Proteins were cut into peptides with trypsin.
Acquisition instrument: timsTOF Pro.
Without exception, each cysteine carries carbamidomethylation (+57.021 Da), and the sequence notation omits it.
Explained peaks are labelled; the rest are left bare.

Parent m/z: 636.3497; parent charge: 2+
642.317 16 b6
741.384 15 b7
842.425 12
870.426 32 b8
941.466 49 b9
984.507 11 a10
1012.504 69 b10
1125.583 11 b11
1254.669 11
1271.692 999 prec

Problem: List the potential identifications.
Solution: {"GALRDEVEAAIK": "99%"}

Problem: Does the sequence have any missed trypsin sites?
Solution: After R4; 1 in total.

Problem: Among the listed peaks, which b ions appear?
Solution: b6, b7, b8, b9, b10 and b11.

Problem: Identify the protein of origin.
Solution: Polyribonucleotide nucleotidyltransferase (pnp, B2UNA9), residues 270 to 281.

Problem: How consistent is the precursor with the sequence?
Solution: The mass error is -2.6 ppm, as the calculated m/z is 636.3513.